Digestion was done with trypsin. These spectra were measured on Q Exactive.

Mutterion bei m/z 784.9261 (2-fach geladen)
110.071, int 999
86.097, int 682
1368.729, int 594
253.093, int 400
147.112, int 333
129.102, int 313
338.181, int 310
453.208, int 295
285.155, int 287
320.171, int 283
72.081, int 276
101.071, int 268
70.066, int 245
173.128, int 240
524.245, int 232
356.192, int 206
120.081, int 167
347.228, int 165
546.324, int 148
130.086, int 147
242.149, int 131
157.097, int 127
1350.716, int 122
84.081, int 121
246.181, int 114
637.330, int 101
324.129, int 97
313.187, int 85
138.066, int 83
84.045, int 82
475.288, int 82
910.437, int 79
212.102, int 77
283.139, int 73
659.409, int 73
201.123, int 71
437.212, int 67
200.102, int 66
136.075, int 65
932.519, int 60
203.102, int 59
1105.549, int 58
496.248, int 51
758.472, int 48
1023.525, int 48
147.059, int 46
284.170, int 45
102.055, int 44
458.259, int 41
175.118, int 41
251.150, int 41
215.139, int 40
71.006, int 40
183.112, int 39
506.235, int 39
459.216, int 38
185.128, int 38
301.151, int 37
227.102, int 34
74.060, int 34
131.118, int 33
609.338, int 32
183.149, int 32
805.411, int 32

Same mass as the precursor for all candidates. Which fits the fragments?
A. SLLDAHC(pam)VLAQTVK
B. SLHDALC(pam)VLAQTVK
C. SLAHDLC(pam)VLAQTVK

Candidate B. Matched b and y fragment ions: 13 for A, 16 for B and 14 for C.

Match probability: 0.99
Peak assignments:
  72.081 V immonium
  74.060 T immonium
  84.045 Q-NH3 immonium
  84.081 K-NH3 immonium
  86.097 L/I immonium
  101.071 Q immonium
  110.071 H immonium
  129.102 y1-H2O
  130.086 y1-NH3
  147.112 y1
  173.128 a2
  183.112 b2-H2O
  185.128 int(AL)
  200.102 int(AQ)
  201.123 b2
  246.181 y2
  251.150 int(LH)
  253.093 int(HD)
  283.139 int(AQT-H2O)
  301.151 int(AQT)
  313.187 int(LAQ)
  320.171 b3-H2O
  324.129 int(HDA)
  338.181 b3
  347.228 y3
  437.212 int(LHDA)
  453.208 b4
  458.259 y4-NH3
  475.288 y4
  496.248 a5
  506.235 b5-H2O
  524.245 b5
  546.324 y5
  609.338 a6
  637.330 b6
  659.409 y6
  758.472 y7
  910.437 b8
  932.519 y8
  1023.525 b9
  1350.716 y12-H2O
  1368.729 y12